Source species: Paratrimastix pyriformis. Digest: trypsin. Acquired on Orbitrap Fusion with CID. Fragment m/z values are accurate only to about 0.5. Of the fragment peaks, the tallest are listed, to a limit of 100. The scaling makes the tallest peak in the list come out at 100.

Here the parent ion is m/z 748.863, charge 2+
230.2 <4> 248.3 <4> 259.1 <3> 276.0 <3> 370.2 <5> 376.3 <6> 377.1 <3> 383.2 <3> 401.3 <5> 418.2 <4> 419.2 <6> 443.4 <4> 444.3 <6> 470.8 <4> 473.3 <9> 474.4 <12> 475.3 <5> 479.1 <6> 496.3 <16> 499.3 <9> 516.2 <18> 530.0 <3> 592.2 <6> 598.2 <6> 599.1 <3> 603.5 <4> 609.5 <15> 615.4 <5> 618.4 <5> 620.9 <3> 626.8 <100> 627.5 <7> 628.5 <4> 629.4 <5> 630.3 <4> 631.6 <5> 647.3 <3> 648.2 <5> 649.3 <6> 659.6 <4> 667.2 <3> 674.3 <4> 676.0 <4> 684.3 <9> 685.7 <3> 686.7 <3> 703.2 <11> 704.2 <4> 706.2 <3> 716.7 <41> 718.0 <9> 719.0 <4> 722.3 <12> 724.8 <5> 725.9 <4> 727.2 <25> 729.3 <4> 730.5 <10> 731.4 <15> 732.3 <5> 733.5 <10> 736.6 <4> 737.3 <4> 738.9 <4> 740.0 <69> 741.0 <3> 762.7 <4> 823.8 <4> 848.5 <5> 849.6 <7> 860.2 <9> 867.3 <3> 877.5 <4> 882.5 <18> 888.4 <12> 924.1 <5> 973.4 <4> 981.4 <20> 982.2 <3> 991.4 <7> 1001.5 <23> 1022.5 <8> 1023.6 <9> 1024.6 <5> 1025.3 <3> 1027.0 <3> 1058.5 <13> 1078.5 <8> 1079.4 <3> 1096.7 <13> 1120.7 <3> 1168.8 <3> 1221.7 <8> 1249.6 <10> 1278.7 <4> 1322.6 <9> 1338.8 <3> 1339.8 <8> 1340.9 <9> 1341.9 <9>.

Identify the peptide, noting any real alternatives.
[Acetyl]-SDRDVC[Carbamidomethyl]IIGYTR
Probability: 0.99
Close rivals: none found

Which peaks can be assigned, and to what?
  496.3 y4
  609.5 y5
  722.3 y6
  882.5 y7
  981.4 y8
  1096.7 y9
  626.8 y10^2
  684.3 y11^2
  401.3 b3
  516.2 b4
  615.4 b5
  888.4 b7
  1001.5 b8
  1058.5 b9
  1322.6 b11
  259.1 y2-17
  1078.5 y9-18
  383.2 b3-18
  499.3 b4-17
  740.0 parent-18^2
  982.2 y8 M+1
  1079.4 y9-18 M+1

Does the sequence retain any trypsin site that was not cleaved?
Missed sites: 1, after R3.

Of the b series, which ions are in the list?
b3, b4, b5, b7, b8, b9 and b11.